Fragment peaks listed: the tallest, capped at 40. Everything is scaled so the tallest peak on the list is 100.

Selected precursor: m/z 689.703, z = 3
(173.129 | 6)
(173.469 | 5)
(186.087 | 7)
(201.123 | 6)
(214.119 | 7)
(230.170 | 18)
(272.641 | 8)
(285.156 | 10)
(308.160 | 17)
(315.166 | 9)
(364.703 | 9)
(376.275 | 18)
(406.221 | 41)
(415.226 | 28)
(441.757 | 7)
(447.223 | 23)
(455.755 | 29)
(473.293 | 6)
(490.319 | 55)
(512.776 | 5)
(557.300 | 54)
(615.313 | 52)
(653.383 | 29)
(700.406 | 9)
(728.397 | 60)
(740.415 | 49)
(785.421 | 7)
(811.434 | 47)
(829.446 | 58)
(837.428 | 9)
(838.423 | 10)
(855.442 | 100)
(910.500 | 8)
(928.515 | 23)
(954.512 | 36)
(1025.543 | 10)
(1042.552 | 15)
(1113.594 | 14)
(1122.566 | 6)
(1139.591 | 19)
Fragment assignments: 376.275 is y1, 490.319 is y2, 653.383 is y3, 740.415 is y4, 855.442 is y5, 954.512 is y6, 1025.543 is y7, 1139.591 is y8, 447.223 is b2, 615.313 is b4, 728.397 is b5, 829.446 is b6, 928.515 is b7, 1042.552 is b8, 1113.594 is b9, 473.293 is y2-NH3, 837.428 is y5-H2O, 838.423 is y5-NH3, 1122.566 is y8-NH3, 811.434 is b6-H2O, 910.500 is b7-H2O, 700.406 is a5, 173.129 is int(TV-CO), 186.087 is int(NA), 201.123 is int(TV), 214.119 is int(VN), 285.156 is int(VNA), 315.166 is int(TVN), 230.170 is intact tag
Top hit: (+229.16)-GC(+57.02)PALTVNAVDSYNK(+229.16)
Probability correct: 99%
Could also be: none close
PTMs: a TMT 6/10/11-plex tag on the N-terminus, carbamidomethylation on C2 and a TMT 6/10/11-plex tag on K15; Calculated mass: 2066.0872 Da; Intensity explained: 77%; Order not fixed by the main ion series: G1-C2, P3-A4

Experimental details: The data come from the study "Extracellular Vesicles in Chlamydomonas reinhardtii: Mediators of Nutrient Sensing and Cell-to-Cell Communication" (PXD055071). Sample source (organism): Chlamydomonas reinhardtii. The proteins had been digested by trypsin. The instrument was Orbitrap Fusion, and the fragmentation method was HCD.